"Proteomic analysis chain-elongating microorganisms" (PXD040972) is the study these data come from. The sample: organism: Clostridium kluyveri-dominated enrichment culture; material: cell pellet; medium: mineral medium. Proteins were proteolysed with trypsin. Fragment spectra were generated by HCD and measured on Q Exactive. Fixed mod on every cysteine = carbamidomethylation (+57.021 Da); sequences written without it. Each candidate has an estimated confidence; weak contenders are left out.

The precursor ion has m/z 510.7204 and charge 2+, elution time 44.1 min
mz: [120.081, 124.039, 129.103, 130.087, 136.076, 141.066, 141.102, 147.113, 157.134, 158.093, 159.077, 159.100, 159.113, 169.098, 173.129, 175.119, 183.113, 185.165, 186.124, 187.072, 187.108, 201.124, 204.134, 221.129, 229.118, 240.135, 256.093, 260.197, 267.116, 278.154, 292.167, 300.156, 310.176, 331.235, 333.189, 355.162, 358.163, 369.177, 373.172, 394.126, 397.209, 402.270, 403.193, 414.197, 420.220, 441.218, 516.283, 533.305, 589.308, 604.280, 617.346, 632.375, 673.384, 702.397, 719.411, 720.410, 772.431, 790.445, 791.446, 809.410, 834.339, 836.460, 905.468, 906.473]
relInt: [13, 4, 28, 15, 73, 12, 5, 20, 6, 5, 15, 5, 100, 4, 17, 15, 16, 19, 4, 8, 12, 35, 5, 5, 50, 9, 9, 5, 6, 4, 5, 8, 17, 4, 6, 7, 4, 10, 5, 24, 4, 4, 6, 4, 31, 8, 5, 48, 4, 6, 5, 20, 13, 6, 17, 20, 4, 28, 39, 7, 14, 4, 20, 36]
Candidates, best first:
1. SVDDYMYK: very high, 99%
Molecular formula: C45H65N9O16S
Calculated monoisotopic mass: 1019.4270 Da
Error: -0.7 ppm
Share of listed intensity explained: 34%
Bonds covered: 5 of 7
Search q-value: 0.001
Ions assigned:
129.103	y1-H2O
130.087	y1-NH3
136.076	Y immonium
147.113	y1
159.113	a2
169.098	b2-H2O
187.108	b2
292.167	y2-H2O
310.176	y2
394.126	int(DDY)
441.218	y3
604.280	y4
834.339	y6